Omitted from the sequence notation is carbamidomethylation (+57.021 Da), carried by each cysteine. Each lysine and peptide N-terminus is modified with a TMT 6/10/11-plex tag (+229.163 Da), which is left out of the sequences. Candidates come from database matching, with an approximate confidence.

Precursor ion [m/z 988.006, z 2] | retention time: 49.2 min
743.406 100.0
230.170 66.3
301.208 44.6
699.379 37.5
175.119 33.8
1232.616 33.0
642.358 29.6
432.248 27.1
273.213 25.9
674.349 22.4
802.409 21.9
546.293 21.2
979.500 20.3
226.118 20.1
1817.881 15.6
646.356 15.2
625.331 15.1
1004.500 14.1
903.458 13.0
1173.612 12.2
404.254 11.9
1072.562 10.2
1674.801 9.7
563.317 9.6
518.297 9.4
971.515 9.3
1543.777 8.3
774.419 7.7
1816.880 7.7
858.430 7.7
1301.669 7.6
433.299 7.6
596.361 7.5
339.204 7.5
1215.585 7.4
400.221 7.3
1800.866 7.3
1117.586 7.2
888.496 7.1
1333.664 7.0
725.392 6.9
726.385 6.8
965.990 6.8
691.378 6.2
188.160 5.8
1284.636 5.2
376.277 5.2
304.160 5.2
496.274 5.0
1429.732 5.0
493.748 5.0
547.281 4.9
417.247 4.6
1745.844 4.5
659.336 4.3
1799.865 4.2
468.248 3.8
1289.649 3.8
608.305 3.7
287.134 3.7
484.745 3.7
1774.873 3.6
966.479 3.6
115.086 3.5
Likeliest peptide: AMNQQTTLDTPQLER - 99%
Mods: only the fixed ones
Elemental formula: C79[13C]4H140N23[15N]O29S
Calculated monoisotopic mass: 1974.0043 Da
Intensity explained: 79%
Backbone bonds with an ion: 13 of 14
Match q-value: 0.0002
Ions assigned:
743.406 100.0 y6
230.170 66.3 intact tag
301.208 44.6 b1
699.379 37.5 n/a
175.119 33.8 y1
1232.616 33.0 b9
642.358 29.6 y5
432.248 27.1 b2
273.213 25.9 a1
674.349 22.4 b4
802.409 21.9 b5
546.293 21.2 b3
979.500 20.3 p-17(2+)
226.118 20.1 int. PQ
1817.881 15.6 n/a
646.356 15.2 a4
625.331 15.1 y5-17
1004.500 14.1 b7
903.458 13.0 b6
1173.612 12.2 y10
404.254 11.9 a2
1072.562 10.2 y9
1674.801 9.7 y14
563.317 9.6 n/a
518.297 9.4 a3
971.515 9.3 y8
1543.777 8.3 y13
774.419 7.7 n/a
1816.880 7.7 n/a
858.430 7.7 y7
1301.669 7.6 y11
433.299 7.6 n/a
596.361 7.5 n/a
339.204 7.5 int. PQL
1215.585 7.4 b9-17
400.221 7.3 y3-17
1800.866 7.3 n/a
1117.586 7.2 b8
888.496 7.1 n/a
1333.664 7.0 b10
725.392 6.9 y6-18
726.385 6.8 y6-17
965.990 6.8 n/a
691.378 6.2 n/a
188.160 5.8 n/a
1284.636 5.2 y11-17
376.277 5.2 n/a
304.160 5.2 y2
496.274 5.0 n/a
1429.732 5.0 y12
493.748 5.0 n/a
547.281 4.9 n/a
417.247 4.6 y3
1745.844 4.5 n/a
659.336 4.3 n/a
1799.865 4.2 n/a
468.248 3.8 int. PQLE
1289.649 3.8 n/a
608.305 3.7 n/a
287.134 3.7 y2-17
484.745 3.7 n/a
1774.873 3.6 n/a
966.479 3.6 n/a
115.086 3.5 n/a

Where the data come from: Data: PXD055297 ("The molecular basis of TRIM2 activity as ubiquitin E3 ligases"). The study covers Homo sapiens and Mus musculus. Sample details: method: TMT isobaric labelling, high pH reversed-phase fractionation, nanoLC-MS/MS DDA; fraction: fraction 7. For digestion, trypsin was used. Tandem mass spectra were obtained by HCD.